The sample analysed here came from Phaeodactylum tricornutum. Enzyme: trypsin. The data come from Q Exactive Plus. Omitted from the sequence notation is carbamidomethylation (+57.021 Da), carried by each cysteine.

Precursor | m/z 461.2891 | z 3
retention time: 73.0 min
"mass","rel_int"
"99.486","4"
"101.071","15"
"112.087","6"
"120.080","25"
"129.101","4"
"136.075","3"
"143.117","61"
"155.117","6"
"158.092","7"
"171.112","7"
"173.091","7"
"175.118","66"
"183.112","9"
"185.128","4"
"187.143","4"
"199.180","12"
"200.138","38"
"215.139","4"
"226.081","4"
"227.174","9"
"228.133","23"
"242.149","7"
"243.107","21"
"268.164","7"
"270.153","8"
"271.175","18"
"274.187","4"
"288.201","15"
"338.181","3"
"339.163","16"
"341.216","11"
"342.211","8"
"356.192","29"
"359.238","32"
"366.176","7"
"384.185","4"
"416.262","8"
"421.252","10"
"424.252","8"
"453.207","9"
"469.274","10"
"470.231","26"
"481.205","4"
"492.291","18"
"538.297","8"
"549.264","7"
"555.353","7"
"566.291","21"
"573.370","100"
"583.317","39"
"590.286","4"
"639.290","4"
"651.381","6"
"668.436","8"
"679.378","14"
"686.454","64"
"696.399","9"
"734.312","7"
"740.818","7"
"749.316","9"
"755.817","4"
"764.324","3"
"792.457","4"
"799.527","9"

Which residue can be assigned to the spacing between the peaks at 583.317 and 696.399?
Spacing 113.082 -> leucine or isoleucine (L/I), residue mass 113.084.

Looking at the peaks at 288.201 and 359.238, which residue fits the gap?
The residue matching the gap of 71.037 is alanine (A), residue mass 71.037.

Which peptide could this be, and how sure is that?
NLQNLLILTAIR [almost certain]

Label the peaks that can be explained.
{"101.071": "imm(Q)", "112.087": "imm(R-17)", "158.092": "y1-17", "173.091": "int TA", "175.118": "y1", "185.128": "int AI", "187.143": "int LT-28", "199.180": "int LL-28", "200.138": "a2", "215.139": "int LT", "227.174": "int LL", "228.133": "b2", "242.149": "int LQ", "243.107": "int QN", "271.175": "y2-17", "288.201": "y2", "338.181": "b3-18", "339.163": "b3-17", "341.216": "int NLL", "342.211": "y3-17", "356.192": "b3", "359.238": "y3", "453.207": "b4-17", "469.274": "int LQNL", "470.231": "b4", "555.353": "y5-18", "566.291": "b5-17", "573.370": "y5", "583.317": "b5", "668.436": "y6-18", "679.378": "b6-17", "686.454": "y6", "696.399": "b6", "792.457": "b7-17"}

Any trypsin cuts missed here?
No.

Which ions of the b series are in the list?
b2, b3, b4, b5 and b6.